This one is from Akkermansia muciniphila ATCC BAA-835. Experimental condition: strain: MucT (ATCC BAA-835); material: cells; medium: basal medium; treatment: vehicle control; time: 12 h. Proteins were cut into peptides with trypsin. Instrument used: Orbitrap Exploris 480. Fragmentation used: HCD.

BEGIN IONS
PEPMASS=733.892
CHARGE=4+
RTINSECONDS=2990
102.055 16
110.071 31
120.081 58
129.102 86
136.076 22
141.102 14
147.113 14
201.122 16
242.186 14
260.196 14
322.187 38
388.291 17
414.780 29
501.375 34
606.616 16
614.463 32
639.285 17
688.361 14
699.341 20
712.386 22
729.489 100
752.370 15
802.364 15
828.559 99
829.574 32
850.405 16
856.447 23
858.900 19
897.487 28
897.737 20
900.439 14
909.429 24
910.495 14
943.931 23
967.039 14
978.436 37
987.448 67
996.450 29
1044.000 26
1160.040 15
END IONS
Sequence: IAHMGELTM[Oxidation]NDMRSITSSIVDILKLK
Chance of being right: 85%
Next best: IAHMGELTMNDM[Oxidation]RSITSSIVDILKLK (10%)
Modified residues: oxidation on M9; Molecular formula: C125H218N34O40S3; Calculated monoisotopic mass: 2931.5232 Da; From protein: Alanine--glyoxylate transaminase (Amuc_0703, B2UQ05); Residues: 332-357; Protein's organism: Akkermansia muciniphila; Measured neutral mass: 2931.539 Da; Order taken from the database: I1-H3, M4-E6, T8-M9, N10-S14
Identified fragments, assuming the first:
imm E: 102.055
imm H: 110.071
y1-18: 129.102
y1: 147.113
int(SI): 201.122
y2-18: 242.186
y2: 260.196
b3: 322.187
y3: 388.291
y7^2: 414.780
y4: 501.375
b16^3: 606.616
y5: 614.463
b6: 639.285
y6: 729.489
b7: 752.370
b14^2: 802.364
y7: 828.559
b15^2: 858.900
b16^2: 909.429
b17-18^2: 943.931
y17^2: 967.039
b18-18^2: 987.448
b18^2: 996.450
b19-18^2: 1044.000
b21^2: 1160.040